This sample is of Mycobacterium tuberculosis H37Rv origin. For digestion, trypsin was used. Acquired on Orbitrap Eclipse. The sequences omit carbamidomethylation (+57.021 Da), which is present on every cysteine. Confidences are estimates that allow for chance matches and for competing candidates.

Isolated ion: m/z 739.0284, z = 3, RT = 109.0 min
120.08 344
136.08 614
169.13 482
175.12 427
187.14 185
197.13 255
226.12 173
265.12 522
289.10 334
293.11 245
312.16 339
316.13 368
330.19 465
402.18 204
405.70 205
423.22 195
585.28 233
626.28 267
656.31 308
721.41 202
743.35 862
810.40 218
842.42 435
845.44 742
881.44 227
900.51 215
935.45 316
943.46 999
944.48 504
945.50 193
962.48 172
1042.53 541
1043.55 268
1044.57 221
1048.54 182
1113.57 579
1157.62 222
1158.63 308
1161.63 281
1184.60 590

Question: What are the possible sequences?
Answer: YEPVDEANLAAVTVSAAHSDR (99%)

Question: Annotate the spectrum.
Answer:
| m/z | ion |
|---|---|
| 136.08 | immonium Y |
| 169.13 | int. PV-CO |
| 175.12 | y1 |
| 197.13 | int. PV |
| 265.12 | a2 |
| 293.11 | b2 |
| 312.16 | int. PVD |
| 585.28 | y5 |
| 626.28 | int. PVDEAN |
| 656.31 | y6 |
| 743.35 | y7 |
| 842.42 | y8 |
| 943.46 | y9 |
| 1042.53 | y10 |
| 1113.57 | y11 |
| 1184.60 | y12 |

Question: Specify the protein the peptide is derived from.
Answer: Replicative DNA helicase DnaB (dnaB, P9WMR3), residues 532 to 552.

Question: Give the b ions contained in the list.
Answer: b2.